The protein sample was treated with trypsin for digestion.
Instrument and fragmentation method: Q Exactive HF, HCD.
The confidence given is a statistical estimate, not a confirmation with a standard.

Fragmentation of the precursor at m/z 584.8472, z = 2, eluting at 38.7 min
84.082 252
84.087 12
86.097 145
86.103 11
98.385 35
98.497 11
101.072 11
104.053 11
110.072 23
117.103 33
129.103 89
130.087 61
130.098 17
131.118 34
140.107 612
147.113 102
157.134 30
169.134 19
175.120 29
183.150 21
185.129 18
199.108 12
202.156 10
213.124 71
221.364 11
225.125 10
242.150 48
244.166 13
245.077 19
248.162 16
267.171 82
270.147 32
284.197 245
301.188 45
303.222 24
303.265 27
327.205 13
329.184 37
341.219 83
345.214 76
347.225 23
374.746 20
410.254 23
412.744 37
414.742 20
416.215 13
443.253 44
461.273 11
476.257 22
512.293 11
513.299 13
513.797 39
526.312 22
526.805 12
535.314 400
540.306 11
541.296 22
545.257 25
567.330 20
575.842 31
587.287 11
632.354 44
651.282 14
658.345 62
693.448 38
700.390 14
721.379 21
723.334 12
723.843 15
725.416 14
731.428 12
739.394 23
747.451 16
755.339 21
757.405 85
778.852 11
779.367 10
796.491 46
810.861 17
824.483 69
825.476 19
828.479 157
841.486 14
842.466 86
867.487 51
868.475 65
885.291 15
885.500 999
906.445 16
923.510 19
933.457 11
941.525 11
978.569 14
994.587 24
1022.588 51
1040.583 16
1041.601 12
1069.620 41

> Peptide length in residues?
Number of residues: 10.

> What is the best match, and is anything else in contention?
VK(prop)GPVRMPTK, 90%

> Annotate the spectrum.
84.082 -> K-NH3 immonium; 104.053 -> M immonium; 129.103 -> y1-H2O; 130.087 -> y1-NH3; 147.113 -> y1; 199.108 -> internal PT; 242.150 -> internal K(prop)G; 248.162 -> y2; 267.171 -> b2-NH3; 284.197 -> b2; 327.205 -> y3-H2O; 341.219 -> b3; 345.214 -> y3; 347.225 -> b6++; 410.254 -> internal GPVR; 412.744 -> b7++; 414.742 -> y7++; 443.253 -> y8++; 461.273 -> b8++; 476.257 -> y4; 526.312 -> y9-H2O++; 526.805 -> y9-NH3++; 535.314 -> y9++; 575.842 -> precursor-H2O++; 632.354 -> y5; 693.448 -> b6; 731.428 -> y6; 796.491 -> a7; 824.483 -> b7; 828.479 -> y7; 867.487 -> y8-H2O; 868.475 -> y8-NH3; 885.500 -> y8; 994.587 -> a9; 1022.588 -> b9; 1069.620 -> y9

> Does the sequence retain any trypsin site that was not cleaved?
Count: 1. Location: after R6.